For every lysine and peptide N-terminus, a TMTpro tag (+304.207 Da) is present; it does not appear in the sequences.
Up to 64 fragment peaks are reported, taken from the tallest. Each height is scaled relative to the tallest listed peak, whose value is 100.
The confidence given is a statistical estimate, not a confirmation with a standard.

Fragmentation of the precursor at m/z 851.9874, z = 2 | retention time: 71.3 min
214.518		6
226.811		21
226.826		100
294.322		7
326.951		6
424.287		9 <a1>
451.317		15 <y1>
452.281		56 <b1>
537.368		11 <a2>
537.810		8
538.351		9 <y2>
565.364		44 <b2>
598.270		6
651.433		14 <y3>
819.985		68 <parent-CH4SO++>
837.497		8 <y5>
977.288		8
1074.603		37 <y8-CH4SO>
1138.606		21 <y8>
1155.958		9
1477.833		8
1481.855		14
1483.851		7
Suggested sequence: FLPGM[+15.9949]GELSK (confident)
PTMs: oxidation on M5
Monoisotopic mass: 1701.9621 Da
Precursor error: -1.1 ppm
Intensity explained: 60%
Bond coverage: 6 of 9
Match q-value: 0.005
Protein: Signal recognition particle protein (srp54, Q6ML93)
Protein positions: 358-367

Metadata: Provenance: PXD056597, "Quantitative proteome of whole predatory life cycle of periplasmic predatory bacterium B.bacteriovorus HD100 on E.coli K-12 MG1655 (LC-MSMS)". Sample from Bdellovibrio bacteriovorus HD100. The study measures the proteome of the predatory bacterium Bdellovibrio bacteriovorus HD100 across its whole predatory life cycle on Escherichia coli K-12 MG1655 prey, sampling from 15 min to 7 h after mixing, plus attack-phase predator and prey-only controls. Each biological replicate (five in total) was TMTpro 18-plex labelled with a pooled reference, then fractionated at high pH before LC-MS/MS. The sample: strain: HD100 and K-12 MG1655; material: cell pellet; genotype: wild type; medium: Ca/HEPES buffer. For digestion, trypsin was used. These spectra were measured on Orbitrap Fusion Lumos.